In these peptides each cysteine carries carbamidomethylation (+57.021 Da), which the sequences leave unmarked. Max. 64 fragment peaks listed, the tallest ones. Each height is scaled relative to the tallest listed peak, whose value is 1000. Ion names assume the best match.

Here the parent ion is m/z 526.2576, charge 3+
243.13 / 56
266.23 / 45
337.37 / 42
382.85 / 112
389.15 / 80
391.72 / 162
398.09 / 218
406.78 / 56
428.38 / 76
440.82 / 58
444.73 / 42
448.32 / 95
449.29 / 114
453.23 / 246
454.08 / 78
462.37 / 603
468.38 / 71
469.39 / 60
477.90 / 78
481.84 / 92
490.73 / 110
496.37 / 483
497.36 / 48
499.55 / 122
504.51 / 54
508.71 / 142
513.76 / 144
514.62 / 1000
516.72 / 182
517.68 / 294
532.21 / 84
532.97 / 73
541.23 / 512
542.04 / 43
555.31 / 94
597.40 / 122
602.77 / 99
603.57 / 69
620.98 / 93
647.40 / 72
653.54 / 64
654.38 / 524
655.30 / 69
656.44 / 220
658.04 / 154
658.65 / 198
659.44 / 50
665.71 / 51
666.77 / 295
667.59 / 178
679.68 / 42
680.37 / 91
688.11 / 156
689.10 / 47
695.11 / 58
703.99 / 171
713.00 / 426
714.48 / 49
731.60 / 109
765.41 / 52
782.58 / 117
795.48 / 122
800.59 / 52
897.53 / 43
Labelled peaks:
| m/z | ion |
|---|---|
| 337.37 | y(3) +ALK(+6) |
| 468.38 | y(4) +M |
| 597.40 | y(5) +E |
| 654.38 | y(6) +G |
| 782.58 | y(7) +Q |
| 391.72 | y(7)²⁺ |
| 897.53 | y(8) +D |
| 449.29 | y(8)²⁺ |
| 541.23 | y(10)²⁺ +PS |
| 266.23 | b(3) +AGH |
| 496.37 | b(5) +MV |
| 680.37 | b(7) +PS |
| 795.48 | b(8) +D |
| 462.37 | b(9)²⁺ +Q |
| 490.73 | b(10)²⁺ +G |
| 555.31 | b(11)²⁺ +E |
| 620.98 | b(12)²⁺ +M |
| 713.00 | b(14)²⁺ +AL |
| 382.85 | y(7)-H2O²⁺ |
| 481.84 | b(10)-H2O²⁺ |
| 703.99 | b(14)-H2O²⁺ |
| 656.44 | y(12)²⁺ or b(13)²⁺ |
| 497.36 | b(5) iso1 |
| 655.30 | y(6) iso1 |
Top hit: AGHMVPSDQGEMALK(+6) (0.99)
Modifications: a heavy SILAC label on K15 | Molecular formula: C59[13C]6H107N19O22S2 | Mass error: +1.8 ppm | Source protein: Retinoid-inducible serine carboxypeptidase (Scpep1, Q920A5) | Position in protein: 429-443 | Organism: Mus musculus | Measured neutral mass: 1575.751 Da | Residues whose order the peaks leave open: A1-H3, M4-V5, P6-S7, A13-L14

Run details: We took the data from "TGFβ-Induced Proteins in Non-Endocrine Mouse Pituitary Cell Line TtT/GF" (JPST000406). The sample material stems from Mus musculus. The sample: strain: TtT/GF; material: cultured cells; silac mix: vehicle (light) and TGFβ (heavy); fraction: fraction 8. Digestion was done with trypsin. Acquired on LTQ Orbitrap. Fragment tolerance: 0.5 m/z.